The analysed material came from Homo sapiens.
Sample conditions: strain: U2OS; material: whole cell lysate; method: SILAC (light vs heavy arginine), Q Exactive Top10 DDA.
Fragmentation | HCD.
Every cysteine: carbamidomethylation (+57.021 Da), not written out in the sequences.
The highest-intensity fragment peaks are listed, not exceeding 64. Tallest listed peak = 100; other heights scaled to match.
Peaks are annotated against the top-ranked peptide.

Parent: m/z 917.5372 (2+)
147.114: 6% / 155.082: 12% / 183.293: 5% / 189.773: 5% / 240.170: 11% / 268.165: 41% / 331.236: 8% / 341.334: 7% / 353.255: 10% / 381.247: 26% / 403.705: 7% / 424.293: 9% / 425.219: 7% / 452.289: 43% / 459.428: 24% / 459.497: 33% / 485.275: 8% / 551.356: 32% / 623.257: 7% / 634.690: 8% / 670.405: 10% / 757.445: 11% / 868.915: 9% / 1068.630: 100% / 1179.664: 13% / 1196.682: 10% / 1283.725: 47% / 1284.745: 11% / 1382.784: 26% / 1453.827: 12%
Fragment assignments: 147.114: y1 +K, 331.236: y3 +LA, 670.405: y6 +PEI, 757.445: y7 +S, 1068.630: y10 +PIT, 1196.682: y11 +Q, 1283.725: y12 +S, 1382.784: y13 +V, 1453.827: y14 +A, 155.082: b2 +PG, 268.165: b3 +I, 381.247: b4 +L, 452.289: b5 +A, 551.356: b6 +V, 1179.664: y11-NH3, 240.170: a3, 353.255: a4, 424.293: a5
Possible sequences:
1. PGILAVSQPITSPEILAK: 99%
Error: -0.7 ppm
Explained intensity: 76%
Bonds covered: 11 of 17
Source protein: Fermitin family homolog 2 (FERMT2, Q96AC1)
Position in protein: 218-235
Measured neutral mass: 1833.060 Da
Residues whose order the peaks leave open: P1-G2, P9-T11, P13-I15, L16-A17